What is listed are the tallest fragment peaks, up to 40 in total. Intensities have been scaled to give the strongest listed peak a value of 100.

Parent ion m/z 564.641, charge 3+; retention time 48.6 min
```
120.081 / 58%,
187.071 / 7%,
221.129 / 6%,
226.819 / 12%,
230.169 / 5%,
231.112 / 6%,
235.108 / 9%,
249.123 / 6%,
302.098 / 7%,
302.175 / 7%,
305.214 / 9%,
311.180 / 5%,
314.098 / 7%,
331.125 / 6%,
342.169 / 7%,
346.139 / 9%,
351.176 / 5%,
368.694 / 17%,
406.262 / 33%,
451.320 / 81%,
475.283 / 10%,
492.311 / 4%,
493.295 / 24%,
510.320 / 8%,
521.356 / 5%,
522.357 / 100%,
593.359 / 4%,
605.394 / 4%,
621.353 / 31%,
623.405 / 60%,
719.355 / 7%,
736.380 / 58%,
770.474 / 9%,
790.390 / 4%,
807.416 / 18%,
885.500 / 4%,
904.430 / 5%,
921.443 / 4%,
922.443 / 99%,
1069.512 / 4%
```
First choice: [TMTpro]-TSQDADFTAK[TMTpro] (0.99)
Chemical formula: C61[13C]14H120N14[15N]4O25
Share of listed intensity explained: 86%
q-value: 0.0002
Observed mass: 1690.901 Da
Residues whose order the peaks leave open: none
Peaks accounted for: {"y1+ +K[TMTpro]": 451.320, "y2+ +A": 522.357, "y3+ +T": 623.405, "y4+ +F": 770.474, "y5+ +D": 885.500, "b1+ +[TMTpro]-T": 406.262, "b2+ +S": 493.295, "b3+ +Q": 621.353, "b4+ +D": 736.380, "b5+ +A": 807.416, "b6+ +D": 922.443, "b7+ +F": 1069.512, "y3-H2O+": 605.394, "b2-H2O+": 475.283, "b4-NH3+": 719.355, "b5-NH3+": 790.390, "b6-H2O+": 904.430, "a3+": 593.359, "internal DA": 187.071, "internal FT-CO": 221.129, "internal FT-H2O": 231.112, "internal FT": 249.123, "internal DAD": 302.098, "internal SQD": 331.125, "immonium F": 120.081, "whole tag": 305.214}

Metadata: Proteins were proteolysed with trypsin. The peptides were measured on Orbitrap Fusion Lumos.